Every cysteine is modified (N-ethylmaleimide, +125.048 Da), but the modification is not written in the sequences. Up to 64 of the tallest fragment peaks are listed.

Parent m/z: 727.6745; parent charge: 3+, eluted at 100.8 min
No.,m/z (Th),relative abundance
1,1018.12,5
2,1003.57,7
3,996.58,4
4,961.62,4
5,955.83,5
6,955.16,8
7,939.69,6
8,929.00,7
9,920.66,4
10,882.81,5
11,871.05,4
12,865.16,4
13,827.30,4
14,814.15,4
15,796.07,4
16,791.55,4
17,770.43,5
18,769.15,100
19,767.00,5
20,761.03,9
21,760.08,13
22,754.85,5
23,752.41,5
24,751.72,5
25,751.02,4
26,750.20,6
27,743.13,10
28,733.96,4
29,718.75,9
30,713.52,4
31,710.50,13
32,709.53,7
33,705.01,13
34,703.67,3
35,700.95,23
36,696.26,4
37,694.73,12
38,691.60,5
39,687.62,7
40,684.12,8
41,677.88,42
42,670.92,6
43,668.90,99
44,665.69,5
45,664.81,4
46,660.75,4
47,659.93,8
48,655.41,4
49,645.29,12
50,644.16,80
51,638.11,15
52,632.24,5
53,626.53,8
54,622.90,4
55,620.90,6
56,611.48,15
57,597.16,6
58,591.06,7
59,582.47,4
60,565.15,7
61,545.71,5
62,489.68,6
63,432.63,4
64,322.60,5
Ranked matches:
* FHFDDDLQYADAVPMLQR (near certain, 98%)
Formula: C98H141N25O30S | Calculated monoisotopic mass: 2179.9997 Da | Matched intensity: 34% | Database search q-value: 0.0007 | Neutral mass: 2180.002 Da | Residues the ladder does not order: F1-Q8, Y9-D11, P14-R18
What each peak is:
ion	m/z
y5	644.16
y5 isotope	645.29
b11++	684.12
b12-H2O++	710.50
y6	743.13
y13++ or b13-H2O++	760.08
b13++	769.15
y7	814.15
b8	1018.12

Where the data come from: Proteolytic enzyme: trypsin. MS/MS on Orbitrap Fusion Lumos, fragmentation by CID. Fragments were measured at unit resolution, so match them within 0.5 m/z.